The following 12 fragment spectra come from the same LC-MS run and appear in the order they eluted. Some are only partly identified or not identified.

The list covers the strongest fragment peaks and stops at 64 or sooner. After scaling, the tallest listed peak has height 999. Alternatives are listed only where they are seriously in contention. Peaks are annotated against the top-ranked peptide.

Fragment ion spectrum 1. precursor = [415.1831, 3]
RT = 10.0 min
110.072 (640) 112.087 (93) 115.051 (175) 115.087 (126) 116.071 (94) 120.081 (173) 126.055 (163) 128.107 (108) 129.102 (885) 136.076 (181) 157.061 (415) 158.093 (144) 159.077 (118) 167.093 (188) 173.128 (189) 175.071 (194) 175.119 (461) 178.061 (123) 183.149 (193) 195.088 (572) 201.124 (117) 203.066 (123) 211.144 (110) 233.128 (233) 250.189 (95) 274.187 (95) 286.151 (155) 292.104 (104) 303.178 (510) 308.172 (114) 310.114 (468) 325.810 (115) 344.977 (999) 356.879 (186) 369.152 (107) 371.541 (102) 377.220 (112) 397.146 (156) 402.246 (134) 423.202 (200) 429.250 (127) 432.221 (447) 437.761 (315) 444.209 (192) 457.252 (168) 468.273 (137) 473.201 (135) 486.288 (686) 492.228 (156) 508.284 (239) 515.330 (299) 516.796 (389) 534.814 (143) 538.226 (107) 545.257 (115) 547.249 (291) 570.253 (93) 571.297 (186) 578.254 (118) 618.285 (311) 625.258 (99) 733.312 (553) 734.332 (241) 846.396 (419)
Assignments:
m/z 175.119: y1
m/z 303.178: y2
m/z 432.221: y3
m/z 547.249: y4
m/z 618.285: y5
m/z 733.312: y6
m/z 846.396: y7
m/z 492.228: y8++
m/z 578.254: y10++
m/z 203.066: b2
m/z 397.146: b4
m/z 625.258: b6
m/z 158.093: y1-NH3
m/z 286.151: y2-NH3
m/z 175.071: a2
m/z 369.152: a4
m/z 308.172: int(GHI)
m/z 310.114: int(DGH)
m/z 423.202: int(DGHI)
m/z 110.072: imm. H
m/z 112.087: imm. R-NH3
Possible sequences:
- SDGHIDADEQR at M+1	0.99
Mods: none
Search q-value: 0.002

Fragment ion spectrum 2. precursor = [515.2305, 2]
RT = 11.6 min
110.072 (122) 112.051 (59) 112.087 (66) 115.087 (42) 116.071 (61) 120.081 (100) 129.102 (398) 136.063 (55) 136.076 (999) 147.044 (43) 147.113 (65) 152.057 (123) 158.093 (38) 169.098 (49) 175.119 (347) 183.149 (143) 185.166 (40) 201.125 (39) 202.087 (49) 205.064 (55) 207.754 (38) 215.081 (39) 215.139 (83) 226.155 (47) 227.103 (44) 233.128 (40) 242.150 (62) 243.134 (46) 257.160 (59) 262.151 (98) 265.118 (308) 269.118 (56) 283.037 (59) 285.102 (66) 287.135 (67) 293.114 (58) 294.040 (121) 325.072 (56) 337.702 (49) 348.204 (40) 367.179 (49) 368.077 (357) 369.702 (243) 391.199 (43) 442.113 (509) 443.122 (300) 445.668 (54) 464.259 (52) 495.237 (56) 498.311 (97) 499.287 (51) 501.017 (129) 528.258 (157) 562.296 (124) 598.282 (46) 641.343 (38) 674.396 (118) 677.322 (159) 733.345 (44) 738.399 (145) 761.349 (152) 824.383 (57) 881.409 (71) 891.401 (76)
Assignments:
m/z 175.119: y1
m/z 562.296: y5
m/z 677.322: y6
m/z 824.383: y7
m/z 881.409: y8
m/z 205.064: b2
m/z 158.093: y1-NH3
m/z 112.087: imm. R-NH3
m/z 120.081: imm. F
Possible sequences:
- M(+15.99)GFDSQTAR at M+1	0.85
Mods: oxidation on M1
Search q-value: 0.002

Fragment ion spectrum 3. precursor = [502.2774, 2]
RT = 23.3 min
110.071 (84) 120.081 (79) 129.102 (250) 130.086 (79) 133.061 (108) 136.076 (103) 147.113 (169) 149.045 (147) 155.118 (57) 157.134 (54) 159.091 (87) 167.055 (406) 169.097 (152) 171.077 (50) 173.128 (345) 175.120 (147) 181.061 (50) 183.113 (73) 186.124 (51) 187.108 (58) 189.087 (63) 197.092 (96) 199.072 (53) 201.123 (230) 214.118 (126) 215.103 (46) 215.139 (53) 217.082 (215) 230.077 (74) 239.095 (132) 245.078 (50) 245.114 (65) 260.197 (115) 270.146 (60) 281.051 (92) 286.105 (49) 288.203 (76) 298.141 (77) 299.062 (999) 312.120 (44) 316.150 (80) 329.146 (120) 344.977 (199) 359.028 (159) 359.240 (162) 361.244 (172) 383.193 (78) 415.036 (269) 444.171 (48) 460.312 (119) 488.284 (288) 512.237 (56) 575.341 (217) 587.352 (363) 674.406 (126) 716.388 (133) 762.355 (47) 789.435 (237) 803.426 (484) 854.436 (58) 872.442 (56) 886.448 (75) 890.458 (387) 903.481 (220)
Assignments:
m/z 147.113: y1
m/z 260.197: y2
m/z 361.244: y3
m/z 460.312: y4
m/z 575.341: y5
m/z 674.406: y6
m/z 789.435: y7
m/z 903.481: y8
m/z 214.118: b2
m/z 329.146: b3
m/z 129.102: y1-H2O
m/z 130.086: y1-NH3
m/z 886.448: y8-NH3
m/z 197.092: b2-NH3
m/z 312.120: b3-NH3
m/z 186.124: a2
m/z 298.141: int(DVT-H2O)
m/z 316.150: int(DVT)
m/z 444.171: int(NDVD)
Possible sequences:
- VNDVDVTIK at M+1	0.99
Mods: none
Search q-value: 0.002

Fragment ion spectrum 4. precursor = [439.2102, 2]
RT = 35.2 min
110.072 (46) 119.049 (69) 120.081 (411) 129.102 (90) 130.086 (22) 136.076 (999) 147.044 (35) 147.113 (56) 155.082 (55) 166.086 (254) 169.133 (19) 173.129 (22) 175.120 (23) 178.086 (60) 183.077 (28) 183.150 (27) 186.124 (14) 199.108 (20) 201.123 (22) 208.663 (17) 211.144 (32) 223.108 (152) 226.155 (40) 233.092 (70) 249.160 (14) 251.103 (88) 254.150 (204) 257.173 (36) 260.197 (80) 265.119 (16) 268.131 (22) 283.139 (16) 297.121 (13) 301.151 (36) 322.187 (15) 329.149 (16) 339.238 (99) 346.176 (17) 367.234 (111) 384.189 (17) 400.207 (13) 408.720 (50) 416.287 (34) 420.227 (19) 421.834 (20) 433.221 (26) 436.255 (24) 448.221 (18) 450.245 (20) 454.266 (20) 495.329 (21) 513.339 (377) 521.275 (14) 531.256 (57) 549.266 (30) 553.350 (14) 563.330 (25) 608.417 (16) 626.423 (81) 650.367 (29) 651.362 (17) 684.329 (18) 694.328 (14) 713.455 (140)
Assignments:
m/z 166.086: y1
m/z 329.149: y2
m/z 186.124: b2
m/z 301.151: b3
m/z 448.221: b4
m/z 549.266: b5
m/z 283.139: b3-H2O
m/z 531.256: b5-H2O
m/z 420.227: a4
m/z 521.275: a5
m/z 265.119: int(TY)
m/z 120.081: imm. F
m/z 136.076: imm. Y
Possible sequences:
- KGDFTYF	0.65

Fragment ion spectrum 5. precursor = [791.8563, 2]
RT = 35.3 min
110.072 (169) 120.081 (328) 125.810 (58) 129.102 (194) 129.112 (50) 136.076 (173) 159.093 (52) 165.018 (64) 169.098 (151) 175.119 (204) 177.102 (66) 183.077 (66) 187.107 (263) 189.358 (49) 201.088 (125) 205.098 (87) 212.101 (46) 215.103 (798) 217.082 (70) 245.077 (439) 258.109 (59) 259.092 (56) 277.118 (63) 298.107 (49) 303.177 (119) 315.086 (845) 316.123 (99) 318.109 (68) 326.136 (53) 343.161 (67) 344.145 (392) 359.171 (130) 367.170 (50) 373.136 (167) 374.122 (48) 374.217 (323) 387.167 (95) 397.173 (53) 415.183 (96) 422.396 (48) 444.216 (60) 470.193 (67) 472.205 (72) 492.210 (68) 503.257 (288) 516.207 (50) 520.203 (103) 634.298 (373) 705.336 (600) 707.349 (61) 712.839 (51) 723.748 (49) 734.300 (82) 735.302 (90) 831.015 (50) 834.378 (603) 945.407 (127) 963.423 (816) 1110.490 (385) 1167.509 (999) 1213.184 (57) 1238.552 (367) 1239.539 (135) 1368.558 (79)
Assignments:
m/z 175.119: y1
m/z 303.177: y2
m/z 374.217: y3
m/z 503.257: y4
m/z 634.298: y5
m/z 705.336: y6
m/z 834.378: y7
m/z 963.423: y8
m/z 1110.490: y9
m/z 1167.509: y10
m/z 1238.552: y11
m/z 215.103: b2
m/z 344.145: b3
m/z 415.183: b4
m/z 472.205: b5
m/z 945.407: y8-H2O
m/z 326.136: b3-H2O
m/z 397.173: b4-H2O
m/z 187.107: a2
m/z 177.102: int(GF-CO)
m/z 183.077: int(EA-H2O)
m/z 201.088: int(EA)
m/z 205.098: int(GF)
m/z 217.082: int(DE-CO)
m/z 245.077: int(DE)
m/z 258.109: int(EAG)
m/z 259.092: int(EE)
m/z 277.118: int(FE)
m/z 373.136: int(DEAG)
m/z 120.081: imm. F
m/z 129.112: imm. R
Possible sequences:
- VDEAGFEEAMEAQR at M+1	0.90
Mods: none
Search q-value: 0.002

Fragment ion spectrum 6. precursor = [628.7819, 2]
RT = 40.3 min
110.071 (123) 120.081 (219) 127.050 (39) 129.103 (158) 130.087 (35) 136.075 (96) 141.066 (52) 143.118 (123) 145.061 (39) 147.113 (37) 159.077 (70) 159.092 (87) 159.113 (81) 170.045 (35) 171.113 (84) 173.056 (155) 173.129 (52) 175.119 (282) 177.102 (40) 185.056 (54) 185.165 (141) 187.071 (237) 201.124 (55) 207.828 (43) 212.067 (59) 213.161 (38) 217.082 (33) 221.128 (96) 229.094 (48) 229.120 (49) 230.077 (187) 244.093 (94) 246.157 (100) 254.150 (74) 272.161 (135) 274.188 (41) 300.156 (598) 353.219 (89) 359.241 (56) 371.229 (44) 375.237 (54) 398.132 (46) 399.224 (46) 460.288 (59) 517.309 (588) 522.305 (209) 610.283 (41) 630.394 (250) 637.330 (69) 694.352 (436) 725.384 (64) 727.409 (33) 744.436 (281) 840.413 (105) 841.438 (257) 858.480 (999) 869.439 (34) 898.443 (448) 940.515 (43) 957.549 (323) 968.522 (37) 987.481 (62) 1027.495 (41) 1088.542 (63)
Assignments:
m/z 175.119: y1
m/z 274.188: y2
m/z 375.237: y3
m/z 522.305: y4
m/z 637.330: y5
m/z 694.352: y6
m/z 898.443: y8
m/z 1027.495: y9
m/z 173.056: b2
m/z 230.077: b3
m/z 212.067: b3-H2O
m/z 398.132: b5-H2O
m/z 145.061: a2
m/z 244.093: int(GGE)
m/z 120.081: imm. F
Possible sequences:
- N(+0.98)GGEGFGDFTVR	0.98
Mods: deamidation on N1
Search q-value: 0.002

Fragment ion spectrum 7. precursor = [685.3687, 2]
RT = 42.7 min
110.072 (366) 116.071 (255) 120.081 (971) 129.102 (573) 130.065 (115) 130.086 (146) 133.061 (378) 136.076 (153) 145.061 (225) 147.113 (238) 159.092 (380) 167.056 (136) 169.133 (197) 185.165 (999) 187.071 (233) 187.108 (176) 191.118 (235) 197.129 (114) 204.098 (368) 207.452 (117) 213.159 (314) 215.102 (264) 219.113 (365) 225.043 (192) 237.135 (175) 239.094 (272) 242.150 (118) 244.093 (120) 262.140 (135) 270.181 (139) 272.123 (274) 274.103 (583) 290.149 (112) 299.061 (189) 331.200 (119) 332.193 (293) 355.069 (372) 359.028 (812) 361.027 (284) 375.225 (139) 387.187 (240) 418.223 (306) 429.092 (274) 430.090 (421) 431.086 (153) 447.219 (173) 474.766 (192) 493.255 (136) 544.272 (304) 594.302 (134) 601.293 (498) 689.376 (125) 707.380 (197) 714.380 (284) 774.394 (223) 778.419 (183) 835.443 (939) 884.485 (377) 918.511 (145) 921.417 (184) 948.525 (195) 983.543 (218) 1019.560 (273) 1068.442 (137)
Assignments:
m/z 133.061: y1
m/z 204.098: y2
m/z 237.135: b2
m/z 493.255: b5
m/z 594.302: b6
m/z 707.380: b7
m/z 778.419: b8
m/z 835.443: b9
m/z 418.223: b9++
m/z 948.525: b10
m/z 474.766: b10++
m/z 1019.560: b11
m/z 187.071: y2-NH3
m/z 689.376: b7-H2O
m/z 242.150: int(IAG)
m/z 290.149: int(AFA)
m/z 110.072: imm. H
m/z 120.081: imm. F
Possible sequences:
- VHNAATIAGIAFAN	0.98
Mods: none
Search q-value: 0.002
Peptide ends: one end was not made by the enzyme

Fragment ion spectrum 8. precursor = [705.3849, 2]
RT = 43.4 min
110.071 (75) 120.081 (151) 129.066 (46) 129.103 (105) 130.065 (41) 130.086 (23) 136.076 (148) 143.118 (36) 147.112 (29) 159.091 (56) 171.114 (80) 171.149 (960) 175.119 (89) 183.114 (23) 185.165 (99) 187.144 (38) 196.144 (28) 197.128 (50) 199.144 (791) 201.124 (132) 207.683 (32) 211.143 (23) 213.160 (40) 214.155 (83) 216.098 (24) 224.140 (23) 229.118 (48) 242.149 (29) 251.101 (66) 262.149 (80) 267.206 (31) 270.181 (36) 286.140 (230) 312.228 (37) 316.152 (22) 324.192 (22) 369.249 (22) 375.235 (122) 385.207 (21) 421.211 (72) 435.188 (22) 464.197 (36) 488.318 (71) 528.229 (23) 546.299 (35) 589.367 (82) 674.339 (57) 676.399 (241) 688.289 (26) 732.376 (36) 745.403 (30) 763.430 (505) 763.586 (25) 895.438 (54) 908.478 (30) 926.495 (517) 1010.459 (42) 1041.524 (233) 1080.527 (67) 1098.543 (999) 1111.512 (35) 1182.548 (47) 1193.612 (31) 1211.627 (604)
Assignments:
m/z 175.119: y1
m/z 262.149: y2
m/z 375.235: y3
m/z 488.318: y4
m/z 589.367: y5
m/z 676.399: y6
m/z 763.430: y7
m/z 926.495: y8
m/z 1041.524: y9
m/z 1098.543: y10
m/z 1211.627: y11
m/z 199.144: b2
m/z 312.228: b3
m/z 369.249: b4
m/z 908.478: y8-H2O
m/z 1080.527: y10-H2O
m/z 1193.612: y11-H2O
m/z 171.149: a2
m/z 143.118: int(IG-CO)
m/z 171.114: int(IG)
m/z 183.114: int(LS-H2O)
m/z 185.165: int(VI-CO)
m/z 201.124: int(LS)
m/z 213.160: int(VI)
m/z 251.101: int(YS)
m/z 270.181: int(VIG)
m/z 286.140: int(IGD)
m/z 385.207: int(VIGD)
m/z 136.076: imm. Y
Possible sequences:
- VVIGDYSSTILSR	0.99
Mods: none
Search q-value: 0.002

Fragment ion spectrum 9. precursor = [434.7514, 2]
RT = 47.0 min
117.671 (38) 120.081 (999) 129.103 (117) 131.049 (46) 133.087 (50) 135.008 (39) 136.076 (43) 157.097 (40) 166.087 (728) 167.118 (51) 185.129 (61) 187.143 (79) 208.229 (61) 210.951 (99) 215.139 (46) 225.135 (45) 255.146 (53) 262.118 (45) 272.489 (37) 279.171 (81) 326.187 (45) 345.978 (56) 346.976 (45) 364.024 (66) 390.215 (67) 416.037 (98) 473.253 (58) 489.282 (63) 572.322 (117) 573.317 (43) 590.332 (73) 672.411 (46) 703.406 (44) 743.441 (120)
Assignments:
m/z 166.087: y1
m/z 279.171: y2
m/z 390.215: b3
m/z 489.282: b4
m/z 590.332: b5
m/z 225.135: b2-H2O
m/z 572.322: b5-H2O
m/z 187.143: int(TL-CO)
m/z 215.139: int(TL)
m/z 262.118: int(NF)
m/z 120.081: imm. F
Possible sequences:
- KNFVTLF	0.95
Mods: none
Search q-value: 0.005
Peptide ends: one end was not made by the enzyme

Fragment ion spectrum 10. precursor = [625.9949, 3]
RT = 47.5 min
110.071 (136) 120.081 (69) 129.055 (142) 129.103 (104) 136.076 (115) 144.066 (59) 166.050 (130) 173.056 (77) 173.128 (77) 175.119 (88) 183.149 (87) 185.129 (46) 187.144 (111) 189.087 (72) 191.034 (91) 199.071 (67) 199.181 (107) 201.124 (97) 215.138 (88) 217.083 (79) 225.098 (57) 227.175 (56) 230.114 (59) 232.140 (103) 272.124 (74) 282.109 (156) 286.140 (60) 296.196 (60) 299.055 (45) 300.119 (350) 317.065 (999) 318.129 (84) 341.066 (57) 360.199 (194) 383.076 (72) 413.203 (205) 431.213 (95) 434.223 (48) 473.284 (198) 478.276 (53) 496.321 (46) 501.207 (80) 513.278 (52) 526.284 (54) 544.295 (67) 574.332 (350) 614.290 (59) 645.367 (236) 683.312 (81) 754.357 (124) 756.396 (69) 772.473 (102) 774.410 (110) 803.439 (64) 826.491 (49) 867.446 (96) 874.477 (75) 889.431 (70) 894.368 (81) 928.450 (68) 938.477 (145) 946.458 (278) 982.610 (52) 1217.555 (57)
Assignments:
m/z 175.119: y1
m/z 232.140: y2
m/z 360.199: y3
m/z 473.284: y4
m/z 574.332: y5
m/z 645.367: y6
m/z 774.410: y7
m/z 889.431: y8
m/z 946.458: y9
m/z 217.083: b2
m/z 318.129: b3
m/z 431.213: b4
m/z 544.295: b5
m/z 756.396: y7-H2O
m/z 928.450: y9-H2O
m/z 199.071: b2-H2O
m/z 300.119: b3-H2O
m/z 413.203: b4-H2O
m/z 526.284: b5-H2O
m/z 189.087: a2
m/z 272.124: int(DGV)
m/z 286.140: int(IDG)
Possible sequences:
- DTTIIIDGVGDEATIQGR at M+2	0.99
Mods: none

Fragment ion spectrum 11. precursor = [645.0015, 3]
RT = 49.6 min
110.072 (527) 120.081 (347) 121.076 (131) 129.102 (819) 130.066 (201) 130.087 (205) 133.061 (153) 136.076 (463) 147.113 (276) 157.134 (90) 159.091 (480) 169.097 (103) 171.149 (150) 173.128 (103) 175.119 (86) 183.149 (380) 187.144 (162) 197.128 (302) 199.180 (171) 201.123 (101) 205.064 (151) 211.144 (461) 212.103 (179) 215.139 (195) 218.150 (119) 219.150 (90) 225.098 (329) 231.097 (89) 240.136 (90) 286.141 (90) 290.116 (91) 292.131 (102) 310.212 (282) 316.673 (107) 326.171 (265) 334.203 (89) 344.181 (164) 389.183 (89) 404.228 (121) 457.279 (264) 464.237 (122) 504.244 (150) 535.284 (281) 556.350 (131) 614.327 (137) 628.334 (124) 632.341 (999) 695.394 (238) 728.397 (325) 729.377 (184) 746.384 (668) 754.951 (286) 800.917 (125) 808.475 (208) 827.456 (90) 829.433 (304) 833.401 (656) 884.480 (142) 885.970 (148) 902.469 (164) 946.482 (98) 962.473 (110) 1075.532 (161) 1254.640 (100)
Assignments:
m/z 147.113: y1
m/z 535.284: y5
m/z 632.341: y6
m/z 316.673: y6++
m/z 746.384: y7
m/z 902.469: y9
m/z 211.144: b2
m/z 310.212: b3
m/z 457.279: b4
m/z 556.350: b5
m/z 728.397: b7
m/z 827.456: b8
m/z 884.480: b9
m/z 129.102: y1-H2O
m/z 130.087: y1-NH3
m/z 183.149: a2
m/z 292.131: int(AGY)
m/z 389.183: int(PAGY)
m/z 120.081: imm. F
m/z 136.076: imm. Y
Possible sequences:
- PLVFVGDVGM(+15.99)GVNPPAGYK	0.99
Mods: oxidation on M10
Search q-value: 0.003

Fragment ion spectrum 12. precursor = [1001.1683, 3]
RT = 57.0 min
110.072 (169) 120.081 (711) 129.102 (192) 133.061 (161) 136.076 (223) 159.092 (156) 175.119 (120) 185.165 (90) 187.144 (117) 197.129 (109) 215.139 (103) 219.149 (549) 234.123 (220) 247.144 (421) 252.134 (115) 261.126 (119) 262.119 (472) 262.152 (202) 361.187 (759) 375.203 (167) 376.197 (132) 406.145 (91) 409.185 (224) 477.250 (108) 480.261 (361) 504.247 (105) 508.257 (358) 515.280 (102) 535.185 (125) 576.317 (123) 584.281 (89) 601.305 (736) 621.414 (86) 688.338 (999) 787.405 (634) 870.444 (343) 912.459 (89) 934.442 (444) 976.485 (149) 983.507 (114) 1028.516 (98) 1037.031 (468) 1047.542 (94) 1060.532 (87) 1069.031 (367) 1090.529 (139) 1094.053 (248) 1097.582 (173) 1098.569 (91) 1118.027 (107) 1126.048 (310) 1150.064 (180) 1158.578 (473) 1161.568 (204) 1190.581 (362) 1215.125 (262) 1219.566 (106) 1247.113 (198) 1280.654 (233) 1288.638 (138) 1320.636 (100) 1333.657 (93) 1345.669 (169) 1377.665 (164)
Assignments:
m/z 175.119: y1
m/z 262.152: y2
m/z 376.197: y3
m/z 504.247: y4
m/z 601.305: y5
m/z 688.338: y6
m/z 787.405: y7
m/z 934.442: y8
m/z 1161.568: y10
m/z 1069.031: y18++
m/z 1126.048: y19++
m/z 1190.581: y20++
m/z 1247.113: y21++
m/z 1320.636: y22++
m/z 1377.665: y23++
m/z 247.144: b2
m/z 361.187: b3
m/z 508.257: b4
m/z 1280.654: b10
m/z 584.281: y5-NH3
m/z 870.444: y8-CH4SO
m/z 1037.031: y18-CH4SO++
m/z 1094.053: y19-CH4SO++
m/z 1158.578: y20-CH4SO++
m/z 1345.669: y23-CH4SO++
m/z 219.149: a2
m/z 480.261: a4
m/z 197.129: int(PV)
m/z 234.123: int(FN-CO)
m/z 261.126: int(PY)
m/z 262.119: int(FN)
m/z 375.203: int(NFI)
m/z 409.185: int(FNF)
m/z 120.081: imm. F
m/z 136.076: imm. Y
Possible sequences:
- VFNFIENPYRPVTFDNLM(+15.99)VSPQNSR at M+1	0.99
Mods: oxidation on M18
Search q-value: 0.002

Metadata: Protease for the digest: trypsin. MS2 spectra: HCD, acquired on Q Exactive.